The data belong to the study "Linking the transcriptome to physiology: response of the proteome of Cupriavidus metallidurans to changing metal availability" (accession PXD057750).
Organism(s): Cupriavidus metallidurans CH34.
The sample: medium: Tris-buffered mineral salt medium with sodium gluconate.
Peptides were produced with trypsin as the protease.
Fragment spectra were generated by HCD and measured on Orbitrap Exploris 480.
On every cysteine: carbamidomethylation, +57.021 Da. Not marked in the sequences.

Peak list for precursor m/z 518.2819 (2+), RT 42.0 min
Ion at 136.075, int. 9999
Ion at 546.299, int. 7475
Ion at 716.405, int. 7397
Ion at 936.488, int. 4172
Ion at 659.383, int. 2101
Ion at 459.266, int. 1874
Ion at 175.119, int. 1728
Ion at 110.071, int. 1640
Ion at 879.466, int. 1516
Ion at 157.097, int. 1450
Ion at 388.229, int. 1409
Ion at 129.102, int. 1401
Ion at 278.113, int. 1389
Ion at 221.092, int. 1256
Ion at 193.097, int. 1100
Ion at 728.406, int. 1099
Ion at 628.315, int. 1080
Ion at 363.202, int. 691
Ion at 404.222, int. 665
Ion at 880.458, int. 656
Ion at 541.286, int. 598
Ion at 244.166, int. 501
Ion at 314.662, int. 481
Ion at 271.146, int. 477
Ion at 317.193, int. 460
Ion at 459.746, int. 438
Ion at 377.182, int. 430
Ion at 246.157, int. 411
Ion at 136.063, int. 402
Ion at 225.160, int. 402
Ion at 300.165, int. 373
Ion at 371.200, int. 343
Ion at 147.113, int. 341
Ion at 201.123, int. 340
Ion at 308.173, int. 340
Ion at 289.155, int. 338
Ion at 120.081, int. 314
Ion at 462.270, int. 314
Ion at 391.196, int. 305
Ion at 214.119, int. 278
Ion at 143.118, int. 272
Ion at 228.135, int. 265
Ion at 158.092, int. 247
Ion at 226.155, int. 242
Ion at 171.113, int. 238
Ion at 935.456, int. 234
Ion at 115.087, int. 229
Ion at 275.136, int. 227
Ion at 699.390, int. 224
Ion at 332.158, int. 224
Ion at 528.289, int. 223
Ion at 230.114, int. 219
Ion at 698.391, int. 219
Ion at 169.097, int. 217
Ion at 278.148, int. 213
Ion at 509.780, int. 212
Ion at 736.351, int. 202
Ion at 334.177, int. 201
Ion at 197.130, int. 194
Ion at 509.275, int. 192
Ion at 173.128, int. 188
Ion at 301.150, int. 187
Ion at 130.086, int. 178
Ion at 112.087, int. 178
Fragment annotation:
| m/z | ion |
|---|---|
| 112.087 | imm(R-NH3) |
| 129.102 | a2 |
| 136.075 | imm(Y) |
| 143.118 | internal GL-CO |
| 157.097 | b2 |
| 158.092 | y1-NH3 |
| 171.113 | internal GL |
| 173.128 | internal LS-CO |
| 175.119 | y1 |
| 193.097 | internal GY-CO |
| 201.123 | internal LS |
| 214.119 | internal AAA |
| 221.092 | internal GY |
| 230.114 | internal SAA |
| 246.157 | y2 |
| 278.113 | internal GYG |
| 300.165 | y3-NH3 |
| 301.150 | internal SAAA |
| 317.193 | y3 |
| 334.177 | internal YGL |
| 371.200 | y4-NH3 |
| 377.182 | b4 |
| 388.229 | y4 |
| 391.196 | internal GYGL |
| 459.266 | y5 |
| 459.746 | y10-H2O(2+) |
| 509.275 | precursor-H2O(2+) |
| 509.780 | precursor-H2O(2+) isotope |
| 528.289 | y6-H2O |
| 546.299 | y6 |
| 659.383 | y7 |
| 698.391 | y8-H2O |
| 716.405 | y8 |
| 879.466 | y9 |
| 936.488 | y10 |
Rank 1: VGYGLSAAAAR
ID confidence: 0.99
Modified residues: none
Calculated monoisotopic mass: 1034.5509 Da
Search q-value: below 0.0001
Protein: Cyclopropane-fatty-acyl-phospholipid synthase (cfa, Q1LK06)
Location: 88-98
Measured neutral mass: 1034.549 Da